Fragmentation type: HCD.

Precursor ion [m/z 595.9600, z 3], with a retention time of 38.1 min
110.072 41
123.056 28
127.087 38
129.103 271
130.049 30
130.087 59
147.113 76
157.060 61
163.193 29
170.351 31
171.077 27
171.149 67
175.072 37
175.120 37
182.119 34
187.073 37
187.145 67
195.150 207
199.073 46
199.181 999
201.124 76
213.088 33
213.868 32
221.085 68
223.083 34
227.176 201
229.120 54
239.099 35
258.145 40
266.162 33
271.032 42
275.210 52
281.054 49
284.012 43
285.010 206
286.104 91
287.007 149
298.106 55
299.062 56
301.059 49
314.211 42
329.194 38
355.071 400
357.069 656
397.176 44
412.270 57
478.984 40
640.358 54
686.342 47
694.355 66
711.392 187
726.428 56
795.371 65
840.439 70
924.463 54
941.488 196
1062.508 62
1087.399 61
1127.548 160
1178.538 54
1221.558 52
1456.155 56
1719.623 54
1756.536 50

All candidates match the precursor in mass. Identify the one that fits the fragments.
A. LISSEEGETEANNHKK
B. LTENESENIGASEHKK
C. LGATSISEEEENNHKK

(A)
Matches among the b and y ions: 10 for A, 3 for B and 4 for C.

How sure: 0.99
Interpreted peaks:
y1 +K 147.11
y2 +K 275.21
y3 +H 412.27
y5 +NN 640.36
y6 +A 711.39
y7 +E 840.44
y8 +T 941.49
y10 +GE 1127.55
b2 +LI 227.18
b3 +S 314.21
y1-H2O 129.10
y1-NH3 130.09
y8-NH3 924.46
a2 199.18
imm(H) 110.07